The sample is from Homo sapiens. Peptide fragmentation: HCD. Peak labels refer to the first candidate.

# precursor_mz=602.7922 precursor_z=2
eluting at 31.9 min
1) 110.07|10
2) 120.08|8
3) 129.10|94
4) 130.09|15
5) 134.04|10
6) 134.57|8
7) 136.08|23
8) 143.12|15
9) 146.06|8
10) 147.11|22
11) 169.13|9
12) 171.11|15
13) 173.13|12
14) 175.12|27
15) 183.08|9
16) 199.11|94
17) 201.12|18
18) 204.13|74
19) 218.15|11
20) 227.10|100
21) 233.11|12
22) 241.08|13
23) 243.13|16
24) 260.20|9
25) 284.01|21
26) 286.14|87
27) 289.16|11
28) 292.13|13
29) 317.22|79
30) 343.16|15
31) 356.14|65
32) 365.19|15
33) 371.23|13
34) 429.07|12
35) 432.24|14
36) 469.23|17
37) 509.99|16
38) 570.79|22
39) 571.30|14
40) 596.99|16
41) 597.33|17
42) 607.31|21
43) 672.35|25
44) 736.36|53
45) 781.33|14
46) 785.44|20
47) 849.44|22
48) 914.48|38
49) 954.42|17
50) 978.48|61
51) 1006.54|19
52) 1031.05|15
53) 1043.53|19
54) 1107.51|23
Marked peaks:
y1-H2O	129.10
y1-NH3	130.09
y1	147.11
a2	199.11
y2-NH3	201.12
y2	218.15
b2	227.10
b3	356.14
y3	365.19
b4	469.23
y5	607.31
y6-CH4SO	672.35
y6	736.36
y7-CH4SO	785.44
y7	849.44
y8	978.48
y9-CH4SO	1043.53
y9	1107.51
Top candidate: PEEIELEM[+15.9949]AK (99%)
Modifications: oxidation on M8 | Chemical formula: C51H85N11O20S | Protein match: bMERB domain-containing protein 1 (BMERB1, Q96MC5) | Position in protein: 50-59 | Measured neutral mass: 1203.570 Da